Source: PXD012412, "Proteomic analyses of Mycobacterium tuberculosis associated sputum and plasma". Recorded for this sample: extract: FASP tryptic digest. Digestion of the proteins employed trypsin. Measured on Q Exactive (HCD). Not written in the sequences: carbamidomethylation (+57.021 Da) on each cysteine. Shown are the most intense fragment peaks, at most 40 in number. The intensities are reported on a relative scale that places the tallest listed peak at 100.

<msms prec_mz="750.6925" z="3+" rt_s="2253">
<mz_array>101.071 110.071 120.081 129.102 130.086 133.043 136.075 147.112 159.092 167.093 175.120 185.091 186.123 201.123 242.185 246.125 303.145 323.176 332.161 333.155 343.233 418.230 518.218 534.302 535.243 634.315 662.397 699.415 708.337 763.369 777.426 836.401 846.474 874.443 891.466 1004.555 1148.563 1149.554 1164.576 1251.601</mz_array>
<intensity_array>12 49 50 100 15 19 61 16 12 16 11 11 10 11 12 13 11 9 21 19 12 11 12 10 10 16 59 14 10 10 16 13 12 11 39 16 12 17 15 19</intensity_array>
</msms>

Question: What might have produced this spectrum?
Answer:
1. LKDM(ox)GFQYSCINDYRPVK: 0.99

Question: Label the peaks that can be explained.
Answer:
129.102: y1-H2O
136.075: imm. Y
662.397: y5
120.081: imm. F
891.466: y7
333.155: GFQ internal
1251.601: y10
133.043: imm. C(cam)
777.426: y6
147.112: y1
1004.555: y8
130.086: y1-NH3
1164.576: y9
836.401: b7
242.185: b2
343.233: y3
101.071: imm. Q
874.443: y7-NH3
708.337: b6